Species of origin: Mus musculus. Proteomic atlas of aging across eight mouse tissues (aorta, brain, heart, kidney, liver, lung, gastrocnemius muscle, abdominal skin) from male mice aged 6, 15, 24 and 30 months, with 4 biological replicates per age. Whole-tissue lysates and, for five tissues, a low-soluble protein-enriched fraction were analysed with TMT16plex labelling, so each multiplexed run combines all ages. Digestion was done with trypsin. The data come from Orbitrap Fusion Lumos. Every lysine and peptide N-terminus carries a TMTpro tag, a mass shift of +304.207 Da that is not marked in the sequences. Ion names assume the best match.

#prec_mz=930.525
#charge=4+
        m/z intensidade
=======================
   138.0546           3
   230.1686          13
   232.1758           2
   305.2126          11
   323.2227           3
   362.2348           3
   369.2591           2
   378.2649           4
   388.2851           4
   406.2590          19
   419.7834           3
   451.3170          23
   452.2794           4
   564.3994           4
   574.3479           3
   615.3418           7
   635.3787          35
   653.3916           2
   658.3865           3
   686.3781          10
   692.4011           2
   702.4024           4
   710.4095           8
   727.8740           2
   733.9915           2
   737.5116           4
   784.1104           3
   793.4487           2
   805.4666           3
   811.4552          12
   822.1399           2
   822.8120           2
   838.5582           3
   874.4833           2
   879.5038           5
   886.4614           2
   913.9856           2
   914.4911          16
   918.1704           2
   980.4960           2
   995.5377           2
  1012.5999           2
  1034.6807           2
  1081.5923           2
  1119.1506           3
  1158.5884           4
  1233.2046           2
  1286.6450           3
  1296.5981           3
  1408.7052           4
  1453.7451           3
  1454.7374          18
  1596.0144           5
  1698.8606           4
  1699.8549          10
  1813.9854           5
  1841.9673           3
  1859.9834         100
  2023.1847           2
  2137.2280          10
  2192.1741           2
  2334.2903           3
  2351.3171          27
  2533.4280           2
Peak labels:
451.3170 y1 +K
653.3916 y2 +W[Oxidation]
710.4095 y3 +G
811.4552 y4 +T
1081.5923 y8
737.5116 b1 +K
369.2591 b1++
838.5582 b2 +T
419.7834 b2++
1034.6807 b4 +PV
733.9915 b5++ +K
1596.0144 b6 +E
2023.1847 b10
2137.2280 b11 +N
2351.3171 b13 +VD
822.1399 b14+++ +I
918.1704 b18+++
635.3787 y2-H2O
692.4011 y3-H2O
793.4487 y4-H2O
2334.2903 b13-NH3
2533.4280 b15-H2O
305.2126 cleaved tag
Assignment: KTPVKEPNSENVDISSGGGVTGW[Oxidation]K, probability 90%
Modified residues: oxidation on W23 | Calculated monoisotopic mass: 3718.0684 Da | Share of listed intensity explained: 36% | Cleavages seen: 15 of 23 | From protein: Ras-related protein Rab-10 (Rab10, P61027) | Residues: 173-196 | Precursor neutral mass: 3718.071 Da | Order not fixed by the main ion series: P3-V4, P7-E10, V12-D13, G19-V20